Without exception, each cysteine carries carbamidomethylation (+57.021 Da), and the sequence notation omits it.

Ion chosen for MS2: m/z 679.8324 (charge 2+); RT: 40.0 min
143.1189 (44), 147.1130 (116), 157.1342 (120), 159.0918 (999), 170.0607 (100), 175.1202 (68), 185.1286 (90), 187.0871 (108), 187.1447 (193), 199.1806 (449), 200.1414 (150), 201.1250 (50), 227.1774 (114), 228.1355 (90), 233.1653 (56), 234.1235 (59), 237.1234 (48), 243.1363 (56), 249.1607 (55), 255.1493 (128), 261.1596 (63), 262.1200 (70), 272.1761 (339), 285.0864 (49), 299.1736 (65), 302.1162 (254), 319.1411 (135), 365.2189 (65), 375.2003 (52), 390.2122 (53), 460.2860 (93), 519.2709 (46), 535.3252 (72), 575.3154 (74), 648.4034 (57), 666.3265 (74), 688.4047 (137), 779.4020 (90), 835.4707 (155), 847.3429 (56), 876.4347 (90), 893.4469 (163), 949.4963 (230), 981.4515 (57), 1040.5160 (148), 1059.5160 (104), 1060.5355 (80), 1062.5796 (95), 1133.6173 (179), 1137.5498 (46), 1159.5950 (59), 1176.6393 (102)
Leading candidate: KNFEFINFWN, 99%
PTMs: none; Formula: C67H87N15O16; Error: +3.5 ppm; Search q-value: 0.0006; Precursor neutral mass: 1357.650 Da; Residues whose order the peaks leave open: K1-F3, E4-F5, W9-N10
Annotated peaks: [(319.1411, "y2"), (390.2122, "b3"), (666.3265, "b5"), (779.4020, "b6"), (893.4469, "b7"), (1040.5160, "b8"), (302.1162, "y2-NH3"), (876.4347, "b7-NH3"), (375.2003, "int. FIN"), (159.0918, "imm(W)")]
Likely interfering peptide: IIEENIIAVFAK (2+), giving y1 147.1130, y3 365.2189, y5 535.3252, y6 648.4034, y10 1133.6173

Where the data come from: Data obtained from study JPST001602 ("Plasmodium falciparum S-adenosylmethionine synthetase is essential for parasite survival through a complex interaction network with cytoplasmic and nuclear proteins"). Sample details: organism: Plasmodium falciparum; strain: NF54; extract: streptavidin pull-down of biotinylated proteins; method: nanoLC-MS/MS Orbitrap Exploris 480 DDA positive mode. The protein sample was treated with trypsin for digestion. How were the ions fragmented? By HCD.